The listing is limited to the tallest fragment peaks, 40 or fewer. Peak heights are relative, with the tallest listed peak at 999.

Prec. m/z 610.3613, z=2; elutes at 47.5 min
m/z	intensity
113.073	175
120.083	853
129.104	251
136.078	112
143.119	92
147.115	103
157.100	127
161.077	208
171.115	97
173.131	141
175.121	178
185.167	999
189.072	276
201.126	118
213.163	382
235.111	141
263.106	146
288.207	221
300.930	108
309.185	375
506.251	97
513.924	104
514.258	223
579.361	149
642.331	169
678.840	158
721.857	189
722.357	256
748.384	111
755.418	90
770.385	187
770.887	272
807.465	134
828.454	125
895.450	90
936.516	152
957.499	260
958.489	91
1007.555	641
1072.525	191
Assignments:
* 129.104 = y1-H2O
* 136.078 = Imm-Y
* 147.115 = y1
* 185.167 = a2
* 213.163 = b2
* 579.361 = y5
* 807.465 = y7
* 936.516 = y8
* 1007.555 = y9
Top candidate: VIAEEVGLVYK
Confidence in the match: high, 99%
Runners-up: nothing close
Modified residues: none
Elemental formula: C57H94N12O17
Cleavages seen: 5 of 10

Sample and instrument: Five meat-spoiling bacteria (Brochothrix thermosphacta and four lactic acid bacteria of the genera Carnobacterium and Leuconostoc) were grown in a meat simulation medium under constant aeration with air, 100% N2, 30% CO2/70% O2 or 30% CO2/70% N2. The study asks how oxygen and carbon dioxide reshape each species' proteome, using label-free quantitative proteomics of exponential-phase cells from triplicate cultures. Experimental condition: material: bacterial cells; medium: meat simulation medium; time: exponential growth phase. The sample was digested using trypsin. These are HCD spectra acquired on Q Exactive HF-X.